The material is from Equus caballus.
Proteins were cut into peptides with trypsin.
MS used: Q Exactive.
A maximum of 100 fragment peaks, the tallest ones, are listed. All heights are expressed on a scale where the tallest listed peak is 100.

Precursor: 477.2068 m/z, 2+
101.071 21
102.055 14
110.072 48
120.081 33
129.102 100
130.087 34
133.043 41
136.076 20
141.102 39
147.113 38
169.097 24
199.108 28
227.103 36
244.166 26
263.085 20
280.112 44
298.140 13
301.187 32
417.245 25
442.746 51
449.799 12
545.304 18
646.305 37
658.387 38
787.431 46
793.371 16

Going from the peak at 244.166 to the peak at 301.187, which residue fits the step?
For a gap of 57.021, the match is glycine (G), with residue mass 57.021.

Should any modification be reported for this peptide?
Yes, the following: carbamidomethylation on C1.

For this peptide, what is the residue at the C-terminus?
It is lysine (K).

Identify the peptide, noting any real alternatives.
C(cam)FSEEGPK
Posterior probability: 0.99

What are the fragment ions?
mz,ion
102.055,imm E
120.081,imm F
129.102,y1-H2O
130.087,y1-NH3
133.043,a1
147.113,y1
244.166,y2
280.112,a2
301.187,y3
646.305,y6
793.371,y7

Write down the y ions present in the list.
y1, y2, y3, y6 and y7.

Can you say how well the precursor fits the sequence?
By calculation the m/z is 477.2053, which means an error of +3.2 ppm.

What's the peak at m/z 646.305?
m/z 646.305: y6, the last 6 residues (SEEGPK), charge 1+.

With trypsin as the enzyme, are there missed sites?
No missed cleavages.